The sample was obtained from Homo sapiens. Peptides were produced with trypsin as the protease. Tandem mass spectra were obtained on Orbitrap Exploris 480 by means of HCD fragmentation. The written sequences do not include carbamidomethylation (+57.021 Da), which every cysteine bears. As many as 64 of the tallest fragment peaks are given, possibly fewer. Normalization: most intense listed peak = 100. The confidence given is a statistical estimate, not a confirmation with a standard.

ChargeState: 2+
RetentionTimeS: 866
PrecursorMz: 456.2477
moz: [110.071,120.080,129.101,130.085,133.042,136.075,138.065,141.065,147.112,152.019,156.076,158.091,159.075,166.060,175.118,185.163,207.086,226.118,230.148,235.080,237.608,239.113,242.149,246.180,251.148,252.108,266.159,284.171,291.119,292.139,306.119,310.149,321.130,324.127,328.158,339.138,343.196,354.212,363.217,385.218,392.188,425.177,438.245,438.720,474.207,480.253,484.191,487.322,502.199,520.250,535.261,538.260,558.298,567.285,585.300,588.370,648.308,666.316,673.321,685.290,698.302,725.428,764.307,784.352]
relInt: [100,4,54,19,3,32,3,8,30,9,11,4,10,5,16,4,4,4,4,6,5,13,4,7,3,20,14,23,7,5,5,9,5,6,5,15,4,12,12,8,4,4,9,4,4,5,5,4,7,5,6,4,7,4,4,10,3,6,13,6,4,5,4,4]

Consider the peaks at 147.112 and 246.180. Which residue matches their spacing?
The separation is 99.068, consistent with valine (V) at residue mass 99.068.

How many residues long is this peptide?
A total of 8 residues.

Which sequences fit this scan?
GEHTLQVK (confidence 99%)

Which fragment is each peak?
- imm. H, 110.071
- y1-H2O, 129.101
- y1, 147.112
- y1-NH3, 130.085
- y6++, 363.217
- y6-H2O++, 354.212
- a2, 159.075
- y5, 588.370
- y2, 246.180
- b6, 666.316
- b3, 324.127
- b5-H2O, 520.250
- b3-H2O, 306.119
- y6, 725.428
- int(HTLQ), 480.253
- int(TLQ), 343.196
- b5, 538.260
- y4, 487.322
- b4, 425.177
- b6-H2O, 648.308

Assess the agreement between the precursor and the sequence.
Expected m/z 456.2509; deviation -7.0 ppm.

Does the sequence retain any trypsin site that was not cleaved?
Zero.

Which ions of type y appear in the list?
y1, y2, y4, y5 and y6.